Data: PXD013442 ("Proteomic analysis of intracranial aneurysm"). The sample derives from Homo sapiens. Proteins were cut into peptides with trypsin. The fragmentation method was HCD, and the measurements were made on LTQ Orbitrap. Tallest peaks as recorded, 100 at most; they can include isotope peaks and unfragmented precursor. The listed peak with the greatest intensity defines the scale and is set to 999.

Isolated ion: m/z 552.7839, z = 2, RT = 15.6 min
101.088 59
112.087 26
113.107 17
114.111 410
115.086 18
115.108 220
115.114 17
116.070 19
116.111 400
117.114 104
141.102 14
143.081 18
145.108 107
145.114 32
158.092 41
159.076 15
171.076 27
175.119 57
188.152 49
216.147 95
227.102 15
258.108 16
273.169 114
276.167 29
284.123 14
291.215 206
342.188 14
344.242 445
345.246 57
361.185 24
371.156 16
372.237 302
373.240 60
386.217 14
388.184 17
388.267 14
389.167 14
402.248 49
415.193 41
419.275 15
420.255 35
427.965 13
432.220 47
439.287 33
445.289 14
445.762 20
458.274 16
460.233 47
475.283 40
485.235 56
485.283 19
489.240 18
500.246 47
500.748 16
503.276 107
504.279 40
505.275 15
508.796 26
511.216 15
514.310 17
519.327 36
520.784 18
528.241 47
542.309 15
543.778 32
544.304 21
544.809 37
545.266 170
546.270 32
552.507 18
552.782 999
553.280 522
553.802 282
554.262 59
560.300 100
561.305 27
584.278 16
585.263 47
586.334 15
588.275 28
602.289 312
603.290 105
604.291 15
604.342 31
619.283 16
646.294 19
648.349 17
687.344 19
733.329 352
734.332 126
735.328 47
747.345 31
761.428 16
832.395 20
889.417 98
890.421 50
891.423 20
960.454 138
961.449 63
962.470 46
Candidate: (+144.10)-AGVMGP(+15.99)P(+15.99)GSR (75%)
Marked peaks: R-NH3 immonium (112.087) | reporter (114.111) | reporter (115.108) | reporter (115.114) | reporter (116.111) | reporter (117.114) | internal GP(+15.99)-CO (143.081) | whole tag (145.108) | y1-NH3+ (158.092) | internal GP(+15.99) (171.076) | y1+ (175.119) | a1+ (188.152) | b1+ (216.147) | internal P(+15.99)P(+15.99) (227.102) | internal P(+15.99)GS (258.108) | b2+ (273.169) | internal GP(+15.99)P(+15.99) (284.123) | a3+ (344.242) | a3+ isotope (345.246) | internal P(+15.99)P(+15.99)GS (371.156) | b3+ (372.237) | b3+ isotope (373.240) | y4-NH3+ (415.193) | y4+ (432.220) | a4+ (475.283) | b4+ (503.276) | b4+ isotope (504.279) | y5-NH3+ (528.241) | parent-H2O++ (543.778) | y5+ (545.266) | y5+ isotope (546.270) | parent++ (552.782) | parent++ isotope (553.280) | b5+ (560.300) | b5+ isotope (561.305) | y6-H2O+ (584.278) | y6-NH3+ (585.263) | y6+ (602.289) | y6+ isotope (603.290) | y6+ 2nd isotope (604.291) | y7+ (733.329) | y7+ isotope (734.332) | y8+ (832.395) | y9+ (889.417) | y9+ isotope (890.421) | y9+ 2nd isotope (891.423)